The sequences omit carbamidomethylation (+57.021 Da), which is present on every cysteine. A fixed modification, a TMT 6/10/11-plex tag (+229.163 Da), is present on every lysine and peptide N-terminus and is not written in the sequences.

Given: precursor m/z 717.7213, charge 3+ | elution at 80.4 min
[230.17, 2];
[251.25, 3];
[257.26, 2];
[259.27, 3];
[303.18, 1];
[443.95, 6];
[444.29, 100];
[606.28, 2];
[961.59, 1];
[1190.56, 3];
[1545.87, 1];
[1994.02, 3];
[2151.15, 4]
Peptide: CITKPGTTLDSSEQR
ID confidence: 0.60
Lower-ranked matches: something else - 0.40
Precursor neutral mass: 2150.142 Da
Fragment ions:
m/z 2151.15: prec
m/z 1190.56: y11
m/z 230.17: intact tag
m/z 606.28: y5
m/z 1545.87: b10
m/z 303.18: y2
m/z 961.59: b4

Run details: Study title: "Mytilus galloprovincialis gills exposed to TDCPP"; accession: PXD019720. Derived from Mytilus galloprovincialis. Conditions of this sample: run type: fraction series; material: gills; mixed conditions: control, solvent control (acetone) and TDCPP 10 µg/L at 7 and 28 days; extract: high pH reversed-phase peptide fraction; fraction: fraction 5. The sample was digested using trypsin. Mass spectrometer used: LTQ Orbitrap Elite.